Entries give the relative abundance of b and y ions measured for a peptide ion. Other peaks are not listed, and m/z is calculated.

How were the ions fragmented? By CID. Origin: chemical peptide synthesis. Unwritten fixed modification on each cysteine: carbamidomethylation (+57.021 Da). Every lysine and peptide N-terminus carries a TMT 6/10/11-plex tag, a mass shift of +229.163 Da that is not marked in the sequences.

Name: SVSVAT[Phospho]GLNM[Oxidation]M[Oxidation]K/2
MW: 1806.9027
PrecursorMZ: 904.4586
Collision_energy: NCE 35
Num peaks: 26
317.202 41 b1
376.276 452 y1
416.271 137 b2
477.751 14 y6(2+)
503.303 96 b3
523.311 27 y2
602.371 233 b4
603.777 96 y8(2+)
653.311 14 y9(2+)
670.347 137 y3
673.408 287 b5
696.827 110 y10(2+)
746.361 110 y11(2+)
784.389 219 y4
854.422 999 b6
911.444 41 b7
954.495 671 y6
1024.528 192 b8
1135.509 41 y7
1138.571 41 b9
1206.546 82 y8
1285.606 14 b10
1305.615 14 y9
1392.647 96 y10
1432.641 96 b11
1491.715 41 y11

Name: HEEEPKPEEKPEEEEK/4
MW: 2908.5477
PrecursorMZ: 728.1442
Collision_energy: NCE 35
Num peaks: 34
313.161 10 b3(2+)
367.229 110 b1
376.276 80 y1
377.682 10 b4(2+)
495.253 30 y6(2+)
496.272 150 b2
505.318 90 y2
604.837 569 b6(2+)
625.314 240 b3
634.361 120 y3
641.026 300 b10(3+)
673.882 300 y7(2+)
687.056 20 y11(3+)
716.391 240 b12(3+)
717.885 60 b8(2+)
719.407 999 y12(3+)
738.403 160 y8(2+)
754.357 509 b4
759.405 240 b13(3+)
762.421 320 y13(3+)
763.404 120 y4
782.406 220 b9(2+)
802.925 190 y9(2+)
805.435 200 y14(3+)
845.434 110 b15(3+)
848.449 350 y15(3+)
851.410 599 b5
892.446 30 y5
961.035 30 b10(2+)
989.499 230 y6
1078.606 40 y12(2+)
1207.649 20 y14(2+)
1208.668 20 b6
1272.170 20 y15(2+)

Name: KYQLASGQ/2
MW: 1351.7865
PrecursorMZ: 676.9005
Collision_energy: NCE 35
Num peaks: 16
204.098 10 y2
291.130 20 y3
362.167 40 y4
475.251 20 y5
496.321 549 b4(2+)
531.839 999 b5(2+)
575.355 729 b6(2+)
587.428 130 b1
603.310 400 y6
750.491 60 b2
766.373 20 y7
878.550 130 b3
991.634 100 b4
1062.671 100 b5
1149.703 30 b6
1206.725 50 b7

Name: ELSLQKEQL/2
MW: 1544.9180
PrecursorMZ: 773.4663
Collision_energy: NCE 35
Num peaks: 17
359.213 230 b1
373.734 10 y4(2+)
472.297 170 b2
494.305 10 y6(2+)
559.329 180 b3
579.368 240 b6(2+)
643.890 839 b7(2+)
672.413 130 b4
707.919 999 b8(2+)
746.461 220 y4
800.472 160 b5
874.520 170 y5
987.604 150 y6
1074.636 360 y7
1157.729 40 b6
1187.720 310 y8
1286.772 40 b7

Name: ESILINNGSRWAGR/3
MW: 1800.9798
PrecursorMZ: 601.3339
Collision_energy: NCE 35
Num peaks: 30
175.119 31 y1
232.140 10 y2
303.178 51 y3
359.213 113 b1
366.699 10 y6(2+)
395.209 41 y7(2+)
446.245 103 b2
452.231 72 y8(2+)
489.257 155 y4
509.252 124 y9(2+)
559.329 309 b3
565.794 999 y10(2+)
622.336 41 y11(2+)
645.358 51 y5
657.372 134 b10(2+)
672.413 711 b4
678.878 350 y12(2+)
722.394 309 y13(2+)
732.390 41 y6
750.412 412 b11(2+)
785.497 155 b5
789.411 31 y7
814.441 659 b13(2+)
899.540 41 b6
1013.583 31 b7
1017.497 31 y9
1070.604 10 b8
1130.581 21 y10
1157.636 10 b9
1356.750 21 y12

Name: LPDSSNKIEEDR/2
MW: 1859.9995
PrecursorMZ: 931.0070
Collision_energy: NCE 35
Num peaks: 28
290.146 100 y2
343.254 480 b1
419.188 100 y3
440.307 20 b2
548.231 40 y4
555.334 909 b3
600.853 10 b7(2+)
642.366 30 b4
653.844 829 y9(2+)
657.395 40 b8(2+)
661.315 60 y5
711.357 20 y10(2+)
721.916 70 b9(2+)
729.398 50 b5
759.883 729 y11(2+)
786.438 80 b10(2+)
843.441 450 b6
1018.573 70 y6
1132.616 130 y7
1200.699 30 b7
1219.648 40 y8
1306.680 999 y9
1313.783 50 b8
1421.707 30 y10
1442.826 200 b9
1518.760 869 y11
1571.868 200 b10
1686.895 659 b11

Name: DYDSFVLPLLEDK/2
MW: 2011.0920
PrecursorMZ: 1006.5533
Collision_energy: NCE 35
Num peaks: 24
345.197 70 b1
376.276 300 y1
491.303 90 y2
508.260 50 b2
620.345 100 y3
623.287 609 b3
710.319 110 b4
733.429 100 y4
846.513 40 y5
857.388 270 b5
943.566 999 y6
956.456 629 b6
1056.650 390 y7
1069.540 679 b7
1155.719 160 y8
1166.593 20 b8
1279.677 50 b9
1302.787 80 y9
1389.819 390 y10
1392.761 40 b10
1504.846 50 y11
1521.804 30 b11
1636.831 170 b12
1667.909 30 y12

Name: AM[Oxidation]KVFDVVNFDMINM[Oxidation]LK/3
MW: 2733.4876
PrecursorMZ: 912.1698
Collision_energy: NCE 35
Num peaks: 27
375.723 83 y4(2+)
376.276 250 y1
489.360 166 y2
526.322 42 b5(2+)
583.836 624 b6(2+)
633.370 250 b7(2+)
636.395 83 y3
682.904 291 b8(2+)
739.926 458 b9(2+)
750.438 375 y4
805.501 42 b3
813.460 166 b10(2+)
863.522 375 y5
870.973 999 b11(2+)
936.494 500 b12(2+)
993.036 541 b13(2+)
994.563 375 y6
1050.057 166 b14(2+)
1109.590 166 y7
1123.575 250 b15(2+)
1166.664 83 b6
1180.117 250 b16(2+)
1256.658 125 y8
1364.801 83 b8
1370.701 125 y9
1469.769 42 y10
1568.838 125 y11

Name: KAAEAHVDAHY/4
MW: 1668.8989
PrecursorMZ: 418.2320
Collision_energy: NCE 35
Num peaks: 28
182.081 160 y1
247.782 50 y6(3+)
294.218 20 b1(2+)
302.640 70 y5(2+)
314.475 50 y8(3+)
319.140 50 y2
329.736 40 b2(2+)
338.154 20 y9(3+)
356.219 460 b6(3+)
361.833 30 y10(3+)
365.255 140 b3(2+)
371.169 110 y6(2+)
389.241 130 b7(3+)
390.177 140 y3
406.688 759 y7(2+)
427.584 430 b8(3+)
429.776 999 b4(2+)
451.263 310 b9(3+)
465.295 659 b5(2+)
496.949 749 b10(3+)
505.204 290 y4
506.728 20 y9(2+)
533.824 310 b6(2+)
583.358 40 b7(2+)
587.428 40 b1
604.273 290 y5
640.872 170 b8(2+)
676.390 320 b9(2+)

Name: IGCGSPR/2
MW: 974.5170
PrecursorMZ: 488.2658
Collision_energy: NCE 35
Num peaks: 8
175.119 60 y1
272.172 759 y2
343.254 20 b1
560.306 10 b3
617.328 10 b4
633.277 50 y6
704.360 999 b5
801.413 20 b6

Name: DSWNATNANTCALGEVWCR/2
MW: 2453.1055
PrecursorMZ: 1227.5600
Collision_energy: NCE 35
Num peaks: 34
345.197 159 b1
432.229 127 b2
521.229 254 y3
618.308 285 b3
620.297 650 y4
732.351 809 b4
749.340 159 y5
775.846 48 y13(2+)
803.389 523 b5
806.361 999 y6
861.888 63 y15(2+)
904.436 555 b6
919.445 365 y7
990.483 555 y8
1011.949 63 y17(2+)
1018.479 602 b7
1055.465 79 y18(2+)
1089.516 650 b8
1150.513 602 y9
1203.559 444 b9
1251.561 539 y10
1304.607 206 b10
1365.604 729 y11
1436.641 602 y12
1464.637 206 b11
1535.675 333 b12
1550.684 650 y13
1648.759 460 b13
1651.732 856 y14
1705.780 127 b14
1722.769 476 y15
1834.823 301 b15
1836.812 428 y16
1933.891 301 b16

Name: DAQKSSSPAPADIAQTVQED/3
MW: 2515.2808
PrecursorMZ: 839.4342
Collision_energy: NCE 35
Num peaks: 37
263.087 10 y2
345.197 30 b1
391.146 80 y3
416.234 20 b2
451.279 50 b4(2+)
490.214 30 y4
494.795 30 b5(2+)
538.311 110 b6(2+)
544.293 20 b3
581.827 150 b7(2+)
591.262 60 y5
630.353 40 b8(2+)
665.872 400 b9(2+)
714.398 40 b10(2+)
719.321 140 y6
749.917 200 b11(2+)
790.358 300 y7
807.430 400 b12(2+)
863.972 400 b13(2+)
899.491 420 b14(2+)
901.551 30 b4
903.442 30 y8
963.520 470 b15(2+)
987.005 60 y17(2+)
988.583 30 b5
1014.044 130 b16(2+)
1018.469 40 y9
1051.034 60 y18(2+)
1063.578 999 b17(2+)
1075.615 10 b6
1086.553 70 y19(2+)
1089.506 10 y10
1127.608 270 b18(2+)
1162.647 30 b7
1186.559 130 y11
1354.649 40 y13
1441.681 20 y14